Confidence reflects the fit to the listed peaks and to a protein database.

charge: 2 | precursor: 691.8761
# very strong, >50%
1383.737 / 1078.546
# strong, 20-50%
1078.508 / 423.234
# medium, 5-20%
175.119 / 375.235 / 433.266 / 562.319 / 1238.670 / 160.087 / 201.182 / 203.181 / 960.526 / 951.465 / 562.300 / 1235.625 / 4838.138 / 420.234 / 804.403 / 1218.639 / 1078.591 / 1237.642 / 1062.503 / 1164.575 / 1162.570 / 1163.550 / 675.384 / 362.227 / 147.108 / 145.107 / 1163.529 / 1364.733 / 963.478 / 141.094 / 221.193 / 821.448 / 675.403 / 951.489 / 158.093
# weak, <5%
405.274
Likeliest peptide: [iTRAQ8plex]-GAEIVADTFR 0.99
Elemental formula: C54[13C]7H99N16[15N]O19
Theoretical neutral mass: 1381.7508 Da
Error: -9.5 ppm
Share of listed intensity explained: 19%
Protein's organism: Mus musculus
Measured neutral mass: 1381.738 Da
Assignments: 158.093 is y1-NH3; 175.119 is y1; 405.274 is a2; 423.234 is y3; 433.266 is b2; 562.319 is b3; 675.403 is b4; 821.448 is y7; 960.526 is b7

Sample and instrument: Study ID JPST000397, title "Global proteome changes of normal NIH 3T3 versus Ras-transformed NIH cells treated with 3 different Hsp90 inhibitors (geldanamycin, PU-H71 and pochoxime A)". Source species: Mus musculus. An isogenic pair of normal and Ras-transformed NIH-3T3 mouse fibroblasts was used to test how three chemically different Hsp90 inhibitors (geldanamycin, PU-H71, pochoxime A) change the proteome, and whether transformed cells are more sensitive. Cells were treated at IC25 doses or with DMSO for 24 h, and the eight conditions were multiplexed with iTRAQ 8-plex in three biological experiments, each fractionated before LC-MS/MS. Proteins were cut into peptides with trypsin. The peptides were measured on TripleTOF 5600.